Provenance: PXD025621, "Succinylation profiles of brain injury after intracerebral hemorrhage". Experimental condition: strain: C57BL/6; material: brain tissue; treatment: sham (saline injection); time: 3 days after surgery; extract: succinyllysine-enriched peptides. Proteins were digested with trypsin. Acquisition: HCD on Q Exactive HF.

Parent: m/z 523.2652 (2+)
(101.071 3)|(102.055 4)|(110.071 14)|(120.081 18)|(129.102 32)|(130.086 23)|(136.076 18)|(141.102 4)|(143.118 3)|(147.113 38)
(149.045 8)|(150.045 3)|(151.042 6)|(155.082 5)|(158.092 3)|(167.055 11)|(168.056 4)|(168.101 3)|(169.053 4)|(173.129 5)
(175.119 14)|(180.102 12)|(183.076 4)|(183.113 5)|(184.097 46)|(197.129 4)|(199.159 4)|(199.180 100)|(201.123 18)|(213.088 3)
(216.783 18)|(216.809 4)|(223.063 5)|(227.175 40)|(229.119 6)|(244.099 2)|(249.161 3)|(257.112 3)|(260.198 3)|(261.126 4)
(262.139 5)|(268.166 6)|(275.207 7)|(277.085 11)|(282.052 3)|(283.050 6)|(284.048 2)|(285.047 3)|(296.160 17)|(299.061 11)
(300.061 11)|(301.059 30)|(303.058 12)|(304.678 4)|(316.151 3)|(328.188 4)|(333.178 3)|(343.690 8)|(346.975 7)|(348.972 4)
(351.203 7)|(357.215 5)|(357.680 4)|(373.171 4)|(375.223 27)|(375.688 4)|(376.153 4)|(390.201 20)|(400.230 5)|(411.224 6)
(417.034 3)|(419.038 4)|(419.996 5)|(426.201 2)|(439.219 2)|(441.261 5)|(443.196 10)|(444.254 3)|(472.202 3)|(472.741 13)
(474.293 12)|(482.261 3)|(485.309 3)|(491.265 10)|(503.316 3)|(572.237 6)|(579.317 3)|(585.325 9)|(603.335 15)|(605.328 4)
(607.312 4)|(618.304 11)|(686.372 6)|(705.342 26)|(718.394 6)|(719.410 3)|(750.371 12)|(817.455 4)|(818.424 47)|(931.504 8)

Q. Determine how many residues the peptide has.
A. Number of residues: 8.

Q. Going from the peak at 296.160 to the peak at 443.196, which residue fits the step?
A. The residue mass of methionine (M) with oxidation is 147.035, which matches the gap of 147.036.

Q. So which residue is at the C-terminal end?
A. K, lysine.

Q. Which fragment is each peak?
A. y1 147.113, y2 375.223, y3 474.293, y4 603.335, y5 750.371, y5^2 375.688, b2 183.076, b3 296.160, b4 443.196, b5 572.237, y1-H2O 129.102, y1-NH3 130.086, y2-H2O 357.215, y4-H2O 585.325, y5-CH4SO 686.372, y5-CH4SO^2 343.690, b6-CH4SO 607.312, a2 155.082, a3 268.166, p-CH4SO^2 491.265, imm. Q 101.071, imm. E 102.055

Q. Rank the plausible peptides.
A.
1. (-17.03)-QALM(+15.99)EVK(+100.02)K | near certain, 99%

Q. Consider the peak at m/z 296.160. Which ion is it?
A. That's b3 at m/z 296.160, in other words the first 3 residues (QAL), charge 1+.

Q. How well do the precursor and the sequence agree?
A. theoretical_mz=523.2654; error=-0.3 ppm.

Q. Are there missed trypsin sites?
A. None were missed.

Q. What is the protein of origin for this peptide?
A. Hexokinase-1 (Hk1, P17710), residues 538 to 545.